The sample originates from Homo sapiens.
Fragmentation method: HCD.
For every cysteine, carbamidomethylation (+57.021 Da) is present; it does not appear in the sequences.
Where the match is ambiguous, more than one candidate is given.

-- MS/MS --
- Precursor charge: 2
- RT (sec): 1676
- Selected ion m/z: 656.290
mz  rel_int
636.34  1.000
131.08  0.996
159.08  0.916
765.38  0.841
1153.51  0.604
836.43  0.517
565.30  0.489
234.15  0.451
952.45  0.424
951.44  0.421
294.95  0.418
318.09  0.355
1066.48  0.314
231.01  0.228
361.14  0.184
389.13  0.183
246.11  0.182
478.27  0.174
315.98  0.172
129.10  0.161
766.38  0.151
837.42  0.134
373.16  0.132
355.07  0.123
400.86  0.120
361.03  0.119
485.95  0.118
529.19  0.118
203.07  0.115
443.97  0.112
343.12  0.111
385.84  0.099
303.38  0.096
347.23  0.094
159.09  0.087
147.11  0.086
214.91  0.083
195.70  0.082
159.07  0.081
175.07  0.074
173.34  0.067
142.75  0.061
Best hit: SASDDAEASMISK [very strong]
Cleavages seen: 11 of 12; Species: Homo sapiens; Measured neutral mass: 1310.565 Da; Order not shown by the fragments: S1-A2
Assigned peaks:
- y6, 636.34
- a2, 131.08
- b2, 159.08
- y7, 765.38
- y11, 1153.51
- y8, 836.43
- y5, 565.30
- y2, 234.15
- y9 iso1, 952.45
- y9, 951.44
- internal-SDD, 318.09
- y10, 1066.48
- b4, 361.14
- internal-ASDD, 389.13
- b3, 246.11
- y4, 478.27
- y1-H2O, 129.10
- b6-H2O, 529.19
- internal-SD, 203.07
- b4-H2O, 343.12
- y3, 347.23
- y1, 147.11
- internal-SD-CO, 175.07